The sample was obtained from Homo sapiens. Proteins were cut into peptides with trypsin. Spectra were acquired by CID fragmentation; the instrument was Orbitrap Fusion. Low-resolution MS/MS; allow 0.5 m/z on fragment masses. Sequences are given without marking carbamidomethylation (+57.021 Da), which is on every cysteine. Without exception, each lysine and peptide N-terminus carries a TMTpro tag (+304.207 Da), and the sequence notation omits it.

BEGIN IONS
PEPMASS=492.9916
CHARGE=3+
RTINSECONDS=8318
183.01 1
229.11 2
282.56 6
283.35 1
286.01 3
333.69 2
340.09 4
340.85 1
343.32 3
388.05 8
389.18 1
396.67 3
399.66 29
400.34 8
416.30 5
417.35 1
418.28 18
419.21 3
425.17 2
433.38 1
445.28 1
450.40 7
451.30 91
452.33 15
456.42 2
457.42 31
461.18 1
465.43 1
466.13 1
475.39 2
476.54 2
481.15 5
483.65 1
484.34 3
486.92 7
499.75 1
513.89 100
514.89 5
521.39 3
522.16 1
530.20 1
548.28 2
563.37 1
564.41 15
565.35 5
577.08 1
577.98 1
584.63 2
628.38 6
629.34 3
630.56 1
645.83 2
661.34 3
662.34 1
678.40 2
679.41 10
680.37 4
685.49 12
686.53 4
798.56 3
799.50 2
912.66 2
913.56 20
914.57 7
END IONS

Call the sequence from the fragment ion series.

The precursor at m/z 492.9916, charge 3+, has a neutral mass of 1475.953 Da.

y series, C-terminal residue first, counted from water plus a proton (19.018):
y1 451.30: +432.28 = K(+304.21)
y2 564.41: +113.11 = L/I
y3 679.41: +115.00 = D
What remains between the final y ion and the whole peptide (MH+)? 797.55 = a gap, not read here

The b series goes from the N-terminus, and its starting value is a proton (1.007):
b1 418.28: +417.27 = L/I with the terminal +304.21
b3 628.38: +210.10 = a gap (could be L/I + P, in either order)
b4 685.49: +57.11 = G
b5 798.56: +113.07 = L/I
b6 913.56: +115.00 = D
The gap from the last b ion to the whole peptide (MH+, less water) is 545.39, which corresponds to a gap (could be K(+304.21) + L/I, in either order)

Reading, N- to C-terminus: L[gap 210.10]GLDLK (unresolved stretches are given as masses). L = Leu or Ile.

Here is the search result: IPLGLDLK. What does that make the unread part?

210.10: PL, 210.137 by calculation
Calculated mass 1475.957 Da; observed 1475.953 Da.

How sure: 0.99
Peak assignments: 343.32 [b4++]; 388.05 [y4-H2O++ or y4-NH3++]; 396.67 [y4++]; 399.66 [b5++]; 416.30 [y5-H2O++]; 418.28 [b1]; 419.21 [b1 M+1]; 425.17 [y5++]; 451.30 [y1]; 452.33 [y1 M+1]; 457.42 [b6++]; 513.89 [b7++]; 521.39 [y7-H2O++]; 564.41 [y2]; 565.35 [y2 M+1]; 628.38 [b3]; 629.34 [b3 M+1]; 661.34 [y3-H2O]; 662.34 [y3-H2O M+1]; 679.41 [y3]; 680.37 [y3 M+1]; 685.49 [b4]; 686.53 [b4 M+1]; 798.56 [b5]; 913.56 [b6]; 914.57 [b6 M+1]